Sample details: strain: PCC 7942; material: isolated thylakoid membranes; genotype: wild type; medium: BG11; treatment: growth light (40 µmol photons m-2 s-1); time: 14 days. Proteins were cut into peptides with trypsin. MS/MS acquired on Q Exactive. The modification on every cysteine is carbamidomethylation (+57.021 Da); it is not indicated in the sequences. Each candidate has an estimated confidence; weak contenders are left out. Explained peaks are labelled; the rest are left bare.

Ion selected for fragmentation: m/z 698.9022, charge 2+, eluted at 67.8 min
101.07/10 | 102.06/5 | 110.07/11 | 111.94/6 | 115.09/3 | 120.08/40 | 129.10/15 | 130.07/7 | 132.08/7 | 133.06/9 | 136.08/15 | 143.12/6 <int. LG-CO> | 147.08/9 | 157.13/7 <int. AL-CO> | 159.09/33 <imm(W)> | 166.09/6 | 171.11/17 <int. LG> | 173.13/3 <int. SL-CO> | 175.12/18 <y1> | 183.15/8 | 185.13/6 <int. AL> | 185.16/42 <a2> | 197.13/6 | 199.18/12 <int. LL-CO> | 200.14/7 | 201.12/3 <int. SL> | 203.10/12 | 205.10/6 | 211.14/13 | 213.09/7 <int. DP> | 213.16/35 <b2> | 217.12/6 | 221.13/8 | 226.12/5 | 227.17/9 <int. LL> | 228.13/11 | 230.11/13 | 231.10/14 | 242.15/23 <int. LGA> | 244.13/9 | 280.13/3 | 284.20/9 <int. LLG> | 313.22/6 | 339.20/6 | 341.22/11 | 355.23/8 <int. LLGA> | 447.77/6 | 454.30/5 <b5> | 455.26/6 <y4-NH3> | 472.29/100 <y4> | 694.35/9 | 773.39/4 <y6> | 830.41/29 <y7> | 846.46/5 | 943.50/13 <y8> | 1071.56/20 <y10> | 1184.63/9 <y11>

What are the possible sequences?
{"VLLGALGWDPSLR": 0.99}

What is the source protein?
Glutathione S-transferase (Synpcc7942_0788, Q31Q49), residues 108 to 120.

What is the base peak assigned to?
The ion observed at m/z 472.29 is y4. It represents the last 4 residues (PSLR), charge 1+.